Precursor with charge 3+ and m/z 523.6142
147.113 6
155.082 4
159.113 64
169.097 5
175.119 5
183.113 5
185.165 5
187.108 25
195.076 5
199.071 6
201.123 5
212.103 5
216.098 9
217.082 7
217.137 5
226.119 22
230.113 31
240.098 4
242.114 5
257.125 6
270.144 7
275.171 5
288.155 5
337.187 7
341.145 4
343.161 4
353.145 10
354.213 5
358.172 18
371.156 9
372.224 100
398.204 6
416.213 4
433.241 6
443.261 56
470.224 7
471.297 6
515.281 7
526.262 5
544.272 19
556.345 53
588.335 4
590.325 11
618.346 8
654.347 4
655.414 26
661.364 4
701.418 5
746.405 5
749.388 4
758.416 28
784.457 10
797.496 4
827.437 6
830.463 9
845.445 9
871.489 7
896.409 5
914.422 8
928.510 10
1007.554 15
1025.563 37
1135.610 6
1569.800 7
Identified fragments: 147.113 [y1], 155.082 [internal PG], 159.113 [a2], 169.097 [b2-H2O], 183.113 [internal VT-H2O], 187.108 [b2], 199.071 [internal SE-H2O], 201.123 [internal VT], 212.103 [internal TQ-H2O], 217.082 [internal SE], 226.119 [internal QP], 230.113 [internal TQ], 242.114 [internal PGS], 257.125 [internal QQ], 270.144 [b3-H2O], 275.171 [y2], 288.155 [b3], 354.213 [y3-H2O], 358.172 [internal TQQ], 371.156 [internal PGSE], 372.224 [y3], 398.204 [b4-H2O], 416.213 [b4], 443.261 [y4], 470.224 [internal PGSEV], 526.262 [b5-H2O], 544.272 [b5], 556.345 [y5], 655.414 [y6], 784.457 [y7], 871.489 [y8], 896.409 [b9-H2O], 914.422 [b9], 928.510 [y9], 1007.554 [y10-H2O], 1025.563 [y10], 1135.610 [y11-H2O]
Possible identities:
* SVTQQPGSEVIAPQK: secure
Modified residues: none; Formula: C67H113N19O24; Theoretical neutral mass: 1567.8206 Da; Mass error: +0.1 ppm; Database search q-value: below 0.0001; Protein match: Valine--tRNA ligase (Vars1, Q9Z1Q9)

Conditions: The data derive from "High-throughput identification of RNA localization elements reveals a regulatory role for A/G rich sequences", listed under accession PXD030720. organism=Mus musculus. Desthiobiotinylated in vitro transcribed RNA probes on streptavidin beads incubated with differentiated CAD or N2a cell lysate; eluates TCA-precipitated, microwave-assisted trypsin digestion; nanoAcquity UPLC with Q Exactive, HCD; MaxQuant label-free. Protease: trypsin. Mass spectrometer: Q Exactive HF. The software merged each recognised isotope cluster into one peak at charge 1.